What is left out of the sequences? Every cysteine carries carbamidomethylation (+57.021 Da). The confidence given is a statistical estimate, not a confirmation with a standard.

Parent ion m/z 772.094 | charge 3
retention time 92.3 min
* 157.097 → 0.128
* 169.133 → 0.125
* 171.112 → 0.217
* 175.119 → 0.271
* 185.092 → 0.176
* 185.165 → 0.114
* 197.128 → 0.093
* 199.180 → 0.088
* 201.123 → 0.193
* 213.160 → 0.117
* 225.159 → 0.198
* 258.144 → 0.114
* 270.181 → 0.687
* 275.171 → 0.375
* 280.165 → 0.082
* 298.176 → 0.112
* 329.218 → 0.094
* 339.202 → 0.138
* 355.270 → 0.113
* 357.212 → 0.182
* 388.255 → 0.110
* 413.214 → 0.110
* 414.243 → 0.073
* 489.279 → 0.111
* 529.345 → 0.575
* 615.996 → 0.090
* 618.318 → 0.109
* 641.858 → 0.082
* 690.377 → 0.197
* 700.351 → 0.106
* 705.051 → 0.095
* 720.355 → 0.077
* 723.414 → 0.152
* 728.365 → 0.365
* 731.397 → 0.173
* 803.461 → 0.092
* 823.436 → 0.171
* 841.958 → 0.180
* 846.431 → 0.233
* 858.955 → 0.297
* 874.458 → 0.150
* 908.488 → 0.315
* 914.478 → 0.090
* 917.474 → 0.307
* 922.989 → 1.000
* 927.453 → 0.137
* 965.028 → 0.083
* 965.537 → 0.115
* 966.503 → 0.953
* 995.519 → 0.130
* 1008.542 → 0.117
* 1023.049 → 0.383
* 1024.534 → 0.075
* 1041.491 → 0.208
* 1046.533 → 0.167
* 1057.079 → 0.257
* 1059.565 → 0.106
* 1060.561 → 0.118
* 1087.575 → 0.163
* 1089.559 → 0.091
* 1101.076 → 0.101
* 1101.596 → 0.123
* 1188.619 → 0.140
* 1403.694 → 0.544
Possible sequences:
  LGVISPSGLSDRTEVIGGSTIGAK 0.90
PTMs: none; Molecular formula: C99H172N28O35; Calculated mass: 2313.2540 Da; Matched intensity: 39%; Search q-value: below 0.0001; Measured neutral mass: 2313.260 Da
Assignments:
| m/z | ion |
|---|---|
| 171.112 | b2 |
| 201.123 | y2-NH3 |
| 258.144 | y3-NH3 |
| 270.181 | b3 |
| 275.171 | y3 |
| 280.165 | internal-ISP-H2O |
| 298.176 | internal-ISP |
| 357.212 | internal-GVIS |
| 388.255 | y4 |
| 690.377 | y8 |
| 803.461 | y9 |
| 874.458 | y18++ |
| 914.478 | y19-NH3++ |
| 922.989 | y19++ |
| 966.503 | y20++ |
| 1008.542 | b11-H2O |
| 1023.049 | y21++ |
Probably co-isolated: RSAVAQDPVAQTGLADLESVQR [z=3] - y1 175.119, b4 414.243, y4 489.279, y5 618.318, b7 728.365, y7 846.431, b10 995.519, y10 1087.575, y11 1188.619

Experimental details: The study covers Alteromonas macleodii and Ruegeria pomeroyi DSS-3. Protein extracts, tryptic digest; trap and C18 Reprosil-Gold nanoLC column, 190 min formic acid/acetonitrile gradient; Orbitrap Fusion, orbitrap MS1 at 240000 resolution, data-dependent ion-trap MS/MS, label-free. Experimental condition: strain: DSS-3; material: cells; medium: acetate. enzyme=trypsin. Recorded on Orbitrap Fusion.